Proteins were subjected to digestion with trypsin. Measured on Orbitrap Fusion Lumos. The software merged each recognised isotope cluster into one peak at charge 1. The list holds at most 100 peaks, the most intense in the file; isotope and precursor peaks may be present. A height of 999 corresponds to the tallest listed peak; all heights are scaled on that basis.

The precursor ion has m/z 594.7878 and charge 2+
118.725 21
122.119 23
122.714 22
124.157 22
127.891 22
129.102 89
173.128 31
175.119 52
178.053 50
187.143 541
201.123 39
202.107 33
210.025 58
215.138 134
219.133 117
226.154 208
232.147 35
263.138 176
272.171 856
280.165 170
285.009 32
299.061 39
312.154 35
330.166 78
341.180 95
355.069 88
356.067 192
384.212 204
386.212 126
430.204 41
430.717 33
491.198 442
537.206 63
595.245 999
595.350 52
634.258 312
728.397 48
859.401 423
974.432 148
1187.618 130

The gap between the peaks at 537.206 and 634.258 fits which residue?
The observed gap, 97.052, agrees with the residue mass of proline (P), 97.053.

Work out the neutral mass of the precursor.
1187.561 Da. Working: subtract the proton mass 1.00728 from the m/z, then multiply by 2.

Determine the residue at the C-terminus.
Arginine, i.e. R.

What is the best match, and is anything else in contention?
TIDPKPC[Trioxidation]NPR (0.90)

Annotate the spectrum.
y1 (175.12) | y2 (272.17) | y3 (386.21) | y4 (537.21) | y5 (634.26) | y7 (859.40) | y7++ (430.20) | y8 (974.43) | b2 (215.14) | b3 (330.17) | b3-H2O (312.15) | a2 (187.14) | int. PK (226.15) | int. DPK (341.18)

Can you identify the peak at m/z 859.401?
m/z 859.401 is identified as y7, representing the last 7 residues (PKPCNPR), charge 1+.

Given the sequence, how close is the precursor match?
The calculated m/z is 594.7875, so the error is +0.5 ppm.

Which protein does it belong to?
Heterogeneous nuclear ribonucleoprotein 27C (Hrb27C, P48809), residues 76 to 85 (shared; other genes: 1).